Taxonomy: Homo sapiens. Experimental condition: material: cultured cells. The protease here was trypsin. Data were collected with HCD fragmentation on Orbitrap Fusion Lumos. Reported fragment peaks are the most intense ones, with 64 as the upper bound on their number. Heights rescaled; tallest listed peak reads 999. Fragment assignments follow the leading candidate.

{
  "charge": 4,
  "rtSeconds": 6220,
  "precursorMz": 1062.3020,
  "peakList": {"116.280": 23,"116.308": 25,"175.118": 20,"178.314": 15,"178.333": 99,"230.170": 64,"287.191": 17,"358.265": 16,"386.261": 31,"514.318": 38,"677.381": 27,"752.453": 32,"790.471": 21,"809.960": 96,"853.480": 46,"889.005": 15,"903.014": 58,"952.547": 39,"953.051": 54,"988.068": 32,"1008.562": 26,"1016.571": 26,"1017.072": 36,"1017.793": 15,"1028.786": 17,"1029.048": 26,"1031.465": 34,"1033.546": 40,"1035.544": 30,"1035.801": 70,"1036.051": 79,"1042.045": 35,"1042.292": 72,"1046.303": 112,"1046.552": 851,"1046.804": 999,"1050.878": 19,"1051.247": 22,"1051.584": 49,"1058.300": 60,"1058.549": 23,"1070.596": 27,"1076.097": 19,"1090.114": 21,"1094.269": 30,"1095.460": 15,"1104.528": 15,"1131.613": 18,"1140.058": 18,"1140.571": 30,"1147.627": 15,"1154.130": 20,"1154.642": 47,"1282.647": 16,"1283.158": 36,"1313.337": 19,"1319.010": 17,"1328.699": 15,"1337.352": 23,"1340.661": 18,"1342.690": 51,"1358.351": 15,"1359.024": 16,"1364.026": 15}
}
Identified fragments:
| m/z | ion |
|---|---|
| 175.118 | y1+ |
| 230.170 | whole tag |
| 287.191 | b1+ |
| 358.265 | a2+ |
| 386.261 | b2+ |
| 514.318 | b3+ |
| 677.381 | b4+ |
| 752.453 | b9++ |
| 790.471 | b5+ |
| 809.960 | b10++ |
| 853.480 | b11++ |
| 903.014 | b12++ |
| 952.547 | b13++ |
| 953.051 | b13++ 13C |
| 988.068 | b14++ |
| 1016.571 | b15++ |
| 1017.072 | b15++ 13C |
| 1033.546 | b7+ |
| 1046.303 | p-CH4SO++++ |
| 1051.247 | b22+++ |
| 1051.584 | b22+++ 13C |
| 1090.114 | b16++ |
| 1095.460 | y9+ |
| 1131.613 | b25+++ |
| 1154.130 | b17++ |
Top hit: [+229.1629]-GVQYLNEIK[+229.1629]DSVVAGFQWATK[+229.1629]EGALC[+57.0215]EENM[+15.9949]R
Assignment confidence: confident
Modified residues: a TMT 6/10/11-plex tag on the N-terminus, a TMT 6/10/11-plex tag on K9, a TMT 6/10/11-plex tag on K21, carbamidomethylation on C26 and oxidation on M30 | Chemical formula: C178[13C]12H300N45[15N]3O57S2 | Calculated mass: 4245.1807 Da | Share of listed intensity explained: 24% | Protein: Elongation factor 2 (EEF2, P13639) | Position in protein: 668-698 | Species: Homo sapiens | Stretches of unproven order: N6-E7, I8-K9, W18-E22, G23-L25, C26-M30